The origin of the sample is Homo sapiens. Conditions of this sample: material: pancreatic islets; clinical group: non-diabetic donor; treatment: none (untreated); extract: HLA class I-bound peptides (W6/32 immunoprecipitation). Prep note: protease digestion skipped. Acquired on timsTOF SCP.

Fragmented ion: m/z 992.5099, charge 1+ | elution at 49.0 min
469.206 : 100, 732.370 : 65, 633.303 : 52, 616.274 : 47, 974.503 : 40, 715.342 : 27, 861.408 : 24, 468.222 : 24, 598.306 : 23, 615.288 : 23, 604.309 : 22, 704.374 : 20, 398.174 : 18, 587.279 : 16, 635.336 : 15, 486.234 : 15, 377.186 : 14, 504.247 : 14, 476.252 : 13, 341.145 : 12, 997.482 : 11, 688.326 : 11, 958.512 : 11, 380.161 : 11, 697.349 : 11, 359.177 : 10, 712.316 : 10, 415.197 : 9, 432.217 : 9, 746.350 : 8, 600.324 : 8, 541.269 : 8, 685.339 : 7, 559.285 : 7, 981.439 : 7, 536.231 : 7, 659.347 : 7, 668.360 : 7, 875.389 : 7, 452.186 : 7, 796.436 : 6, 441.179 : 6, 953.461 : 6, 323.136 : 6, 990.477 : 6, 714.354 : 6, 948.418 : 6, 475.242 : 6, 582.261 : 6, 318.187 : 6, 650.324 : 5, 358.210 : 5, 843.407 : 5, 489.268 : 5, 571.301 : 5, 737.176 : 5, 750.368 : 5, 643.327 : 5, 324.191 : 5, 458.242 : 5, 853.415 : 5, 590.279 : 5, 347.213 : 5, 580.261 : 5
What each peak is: 635.336 = y6, 415.197 = b4, 486.234 = b5, 633.303 = b6, 732.370 = b7, 861.408 = b8, 489.268 = y4-H2O, 398.174 = b4-NH3, 468.222 = b5-H2O, 469.206 = b5-NH3, 615.288 = b6-H2O, 616.274 = b6-NH3, 714.354 = b7-H2O, 715.342 = b7-NH3, 843.407 = b8-H2O, 458.242 = a5, 704.374 = a7, 974.503 = prec-H2O, 318.187 = int AFV, 377.186 = int TGAF
Candidate: QQTGAFVEI (99%)
Chemical formula: C44H69N11O15
Monoisotopic mass: 991.4975 Da
Mass error: +5.2 ppm
Bond coverage: 6 of 8
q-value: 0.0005
From protein: Far upstream element-binding protein 2 (KHSRP, Q92945)
Measured neutral mass: 991.503 Da
Residues whose order the peaks leave open: Q1-T3